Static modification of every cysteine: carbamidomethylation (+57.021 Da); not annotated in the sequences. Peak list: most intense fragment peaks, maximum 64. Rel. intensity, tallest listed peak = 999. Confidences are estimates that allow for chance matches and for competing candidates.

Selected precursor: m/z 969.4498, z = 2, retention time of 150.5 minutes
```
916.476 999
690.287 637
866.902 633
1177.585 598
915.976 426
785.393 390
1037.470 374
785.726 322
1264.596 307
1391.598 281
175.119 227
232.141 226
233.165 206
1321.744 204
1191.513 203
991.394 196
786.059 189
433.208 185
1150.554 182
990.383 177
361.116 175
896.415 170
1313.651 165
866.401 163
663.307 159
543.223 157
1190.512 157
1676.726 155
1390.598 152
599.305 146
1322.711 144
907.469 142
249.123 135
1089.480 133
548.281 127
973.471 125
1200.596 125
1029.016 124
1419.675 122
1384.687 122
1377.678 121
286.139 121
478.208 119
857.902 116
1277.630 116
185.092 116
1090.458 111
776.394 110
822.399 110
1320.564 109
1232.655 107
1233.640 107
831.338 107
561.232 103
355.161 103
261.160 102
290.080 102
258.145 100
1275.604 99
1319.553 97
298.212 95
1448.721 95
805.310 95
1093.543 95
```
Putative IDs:
#1 SICEALNINM(+15.99)IDSTGGAR: 90%
PTMs: oxidation on M10
Elemental formula: C77H132N24O30S2
Calculated mass: 1936.8983 Da
Share of listed intensity explained: 19%
Bonds covered: 9 of 17
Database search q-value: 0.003
Identified fragments:
175.119	y1
548.281	y6
663.307	y7
776.394	y8
1037.470	y10
1150.554	y11
1264.596	y12
1377.678	y13
1448.721	y14
561.232	b5
1275.604	b11
973.471	y10-CH4SO
1200.596	y12-CH4SO
543.223	b5-H2O

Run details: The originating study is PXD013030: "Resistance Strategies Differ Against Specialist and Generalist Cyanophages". Sample conditions: organism: Synechococcus; treatment: cyanophage infection. The digesting enzyme was trypsin. These are HCD spectra acquired on Q Exactive.